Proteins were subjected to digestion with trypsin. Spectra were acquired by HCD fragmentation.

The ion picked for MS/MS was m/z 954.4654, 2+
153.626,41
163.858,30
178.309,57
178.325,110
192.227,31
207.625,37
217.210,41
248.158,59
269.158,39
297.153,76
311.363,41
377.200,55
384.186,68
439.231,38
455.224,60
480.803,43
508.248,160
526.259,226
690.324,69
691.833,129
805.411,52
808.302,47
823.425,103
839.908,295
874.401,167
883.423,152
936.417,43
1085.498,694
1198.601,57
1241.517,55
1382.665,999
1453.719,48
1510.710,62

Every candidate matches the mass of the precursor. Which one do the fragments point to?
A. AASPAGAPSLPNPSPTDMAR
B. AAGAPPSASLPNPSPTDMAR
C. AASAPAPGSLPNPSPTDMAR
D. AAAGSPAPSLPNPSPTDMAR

Select A (AASPAGAPSLPNPSPTDMAR). b and y ions matched in the spectrum: 14 for A, 7 for B, 9 for C and 12 for D.

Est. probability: 0.99
Interpreted peaks:
1382.67: y13
1085.50: y10
839.91: y17 2+
526.26: b7
874.40: y8
508.25: b7-H2O
883.42: y18 2+
691.83: y13 2+
823.43: b10
297.15: int. PAGA
690.32: y6
1510.71: y15
455.22: b6
1198.60: y11
377.20: y3
805.41: b10-H2O
1453.72: y14